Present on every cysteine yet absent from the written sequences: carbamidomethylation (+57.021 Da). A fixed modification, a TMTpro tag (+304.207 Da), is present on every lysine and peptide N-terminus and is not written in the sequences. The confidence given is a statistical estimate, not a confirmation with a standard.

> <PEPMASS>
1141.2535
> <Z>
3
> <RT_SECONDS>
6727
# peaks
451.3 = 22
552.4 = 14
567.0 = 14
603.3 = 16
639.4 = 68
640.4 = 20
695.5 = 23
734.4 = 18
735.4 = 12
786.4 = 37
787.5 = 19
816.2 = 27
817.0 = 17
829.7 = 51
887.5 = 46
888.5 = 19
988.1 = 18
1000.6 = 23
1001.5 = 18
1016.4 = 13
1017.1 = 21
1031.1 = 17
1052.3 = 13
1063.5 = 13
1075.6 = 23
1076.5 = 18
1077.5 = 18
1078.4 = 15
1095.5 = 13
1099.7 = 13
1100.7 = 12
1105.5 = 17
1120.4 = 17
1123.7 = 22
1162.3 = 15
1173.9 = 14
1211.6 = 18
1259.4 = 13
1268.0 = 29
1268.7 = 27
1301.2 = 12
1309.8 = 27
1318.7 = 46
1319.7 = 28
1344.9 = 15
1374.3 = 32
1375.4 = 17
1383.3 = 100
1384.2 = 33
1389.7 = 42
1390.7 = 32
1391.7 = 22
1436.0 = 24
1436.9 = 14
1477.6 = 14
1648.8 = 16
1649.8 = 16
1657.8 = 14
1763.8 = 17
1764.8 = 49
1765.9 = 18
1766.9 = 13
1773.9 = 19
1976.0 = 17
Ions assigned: {"451.3": "y1 +K", "552.4": "y2 +T", "639.4": "y3 +S", "786.4": "y4 +F", "887.5": "y5 +T", "1000.6": "y6 +L", "1099.7": "y7 +V", "1657.8": "y12", "829.7": "y12²⁺", "1016.4": "y16²⁺", "1052.3": "y17²⁺ +A", "1173.9": "y19²⁺ +GW", "1477.6": "b10", "1764.8": "b13 +TAD", "988.1": "b15²⁺ +PL", "1162.3": "b18²⁺ +SNM[+15.9949]", "1211.6": "b19²⁺ +V", "1318.7": "b21²⁺ +LT", "1436.0": "b23²⁺ +FS", "1309.8": "b21-H2O²⁺", "1383.3": "b22-H2O²⁺", "640.4": "y3 M+1", "787.5": "y4 M+1", "888.5": "y5 M+1", "1001.5": "y6 M+1", "1765.9": "b13 M+1"}
Match: WEN[+0.9840]PLMGWASTADPLSNM[+15.9949]VLTFSTK
Certainty: 80%
Alternative assignments: another sequence or form 20%

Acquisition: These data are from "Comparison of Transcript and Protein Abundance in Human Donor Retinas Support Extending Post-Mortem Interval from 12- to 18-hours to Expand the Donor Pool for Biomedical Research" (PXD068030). The origin of the sample is Homo sapiens. Conditions of this sample: material: retina (macular punch inferior to fovea); mixed in multiplex: post-mortem interval 12 h and 18 h, 7 donors; fraction: high pH fraction 35% acetonitrile. Digestion of the proteins employed trypsin. Tandem mass spectra were obtained on Orbitrap Eclipse by means of CID fragmentation. Low-resolution MS/MS; allow 0.5 m/z on fragment masses.